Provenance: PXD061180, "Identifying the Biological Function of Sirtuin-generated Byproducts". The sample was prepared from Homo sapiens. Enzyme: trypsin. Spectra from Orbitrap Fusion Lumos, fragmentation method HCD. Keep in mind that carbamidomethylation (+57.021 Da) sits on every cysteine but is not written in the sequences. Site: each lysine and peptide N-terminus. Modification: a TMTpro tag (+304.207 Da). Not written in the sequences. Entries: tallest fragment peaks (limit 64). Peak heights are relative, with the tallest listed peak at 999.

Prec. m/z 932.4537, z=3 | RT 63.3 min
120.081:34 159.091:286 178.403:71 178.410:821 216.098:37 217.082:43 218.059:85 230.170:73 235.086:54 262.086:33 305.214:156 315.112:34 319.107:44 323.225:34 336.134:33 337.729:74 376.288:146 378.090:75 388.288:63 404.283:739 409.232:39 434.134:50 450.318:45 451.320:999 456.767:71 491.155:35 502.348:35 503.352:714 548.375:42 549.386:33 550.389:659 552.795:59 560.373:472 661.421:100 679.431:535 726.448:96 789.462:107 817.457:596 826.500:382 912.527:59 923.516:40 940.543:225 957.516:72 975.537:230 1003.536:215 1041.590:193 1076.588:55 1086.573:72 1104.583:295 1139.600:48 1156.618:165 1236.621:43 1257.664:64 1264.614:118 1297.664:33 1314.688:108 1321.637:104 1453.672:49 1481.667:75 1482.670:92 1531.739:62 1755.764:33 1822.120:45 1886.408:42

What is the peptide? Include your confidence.
1. VVGPCWTCGCGTDTNFEVK, probability 99%

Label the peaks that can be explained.
451.320 (y1) | 550.389 (y2) | 679.431 (y3) | 826.500 (y4) | 940.543 (y5) | 1041.590 (y6) | 1156.618 (y7) | 1257.664 (y8) | 1314.688 (y9) | 1531.739 (y11) | 404.283 (b1) | 503.352 (b2) | 560.373 (b3) | 817.457 (b5) | 1003.536 (b6) | 1104.583 (b7) | 1264.614 (b8) | 1321.637 (b9) | 1481.667 (b10) | 661.421 (y3-H2O) | 923.516 (y5-NH3) | 1139.600 (y7-NH3) | 1297.664 (y9-NH3) | 1086.573 (b7-H2O) | 376.288 (a1) | 789.462 (a5) | 975.537 (a6) | 1076.588 (a7) | 1236.621 (a8) | 1453.672 (a10) | 216.098 (internal-TN) | 217.082 (internal-TD) | 218.059 (internal-CG) | 262.086 (internal-TC) | 315.112 (internal-GPC) | 319.107 (internal-TCG) | 378.090 (internal-CGC) | 434.134 (internal-CGTD) | 120.081 (F immonium) | 159.091 (W immonium) | 305.214 (tag ion) | 1482.670 (b10 isotope)